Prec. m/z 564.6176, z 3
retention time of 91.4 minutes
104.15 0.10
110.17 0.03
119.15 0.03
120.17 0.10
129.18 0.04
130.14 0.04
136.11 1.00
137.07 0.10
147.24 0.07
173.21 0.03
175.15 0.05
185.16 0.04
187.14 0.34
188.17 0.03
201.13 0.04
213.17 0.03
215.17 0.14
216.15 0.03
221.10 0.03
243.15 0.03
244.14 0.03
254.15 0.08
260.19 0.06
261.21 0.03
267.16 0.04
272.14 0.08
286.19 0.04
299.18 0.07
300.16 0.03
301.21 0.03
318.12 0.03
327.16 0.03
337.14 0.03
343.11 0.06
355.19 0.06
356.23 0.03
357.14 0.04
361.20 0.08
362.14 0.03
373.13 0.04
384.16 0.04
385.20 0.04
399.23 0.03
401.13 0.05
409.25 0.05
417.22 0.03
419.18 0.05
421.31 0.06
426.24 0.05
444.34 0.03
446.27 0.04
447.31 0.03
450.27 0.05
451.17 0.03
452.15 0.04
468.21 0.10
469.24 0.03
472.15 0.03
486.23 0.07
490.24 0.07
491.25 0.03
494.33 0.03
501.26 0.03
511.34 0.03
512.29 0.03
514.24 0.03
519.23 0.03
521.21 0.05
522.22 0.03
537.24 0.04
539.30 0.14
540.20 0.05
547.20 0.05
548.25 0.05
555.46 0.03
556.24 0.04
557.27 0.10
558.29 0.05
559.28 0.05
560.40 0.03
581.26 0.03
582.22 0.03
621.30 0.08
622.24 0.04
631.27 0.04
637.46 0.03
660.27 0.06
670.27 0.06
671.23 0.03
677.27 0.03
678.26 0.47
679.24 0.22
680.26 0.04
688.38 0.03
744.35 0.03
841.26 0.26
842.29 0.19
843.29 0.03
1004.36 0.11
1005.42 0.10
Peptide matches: {"TLASIAMYYGMETIK": "99%"}
Theoretical neutral mass: 1690.8310 Da | Error: -0.0 ppm | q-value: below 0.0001 | Protein: Uncharacterized protein (SPN3US_0181, G5DES4) | Neutral mass: 1690.831 Da
Assignments: 260.19: y_2, 361.20: y_3, 490.24: y_4, 621.30: y_5, 678.26: y_6, 841.26: y_7, 1004.36: y_8, 215.17: b_2, 286.19: b_3, 373.13: b_4, 486.23: b_5, 557.27: b_6, 688.38: b_7, 355.19: b_4-H2O, 468.21: b_5-H2O, 539.30: b_6-H2O, 187.14: a_2, 104.15: imm M, 136.11: imm Y, 469.24: b_5-H2O 13C, 540.20: b_6-H2O 13C, 622.24: y_5 13C, 679.24: y_6 13C

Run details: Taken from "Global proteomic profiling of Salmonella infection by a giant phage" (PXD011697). Sample: Salmonella phage SPN3US. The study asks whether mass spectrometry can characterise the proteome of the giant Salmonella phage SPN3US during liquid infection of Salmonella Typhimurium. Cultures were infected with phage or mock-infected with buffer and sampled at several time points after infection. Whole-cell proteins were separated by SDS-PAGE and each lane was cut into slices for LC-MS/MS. Experimental condition: material: cells; medium: M9CA medium with glucose. Peptides were generated by digestion with trypsin. The mass spectrometer used for acquisition was Orbitrap Fusion Lumos. Low-resolution MS/MS; allow 0.5 m/z on fragment masses.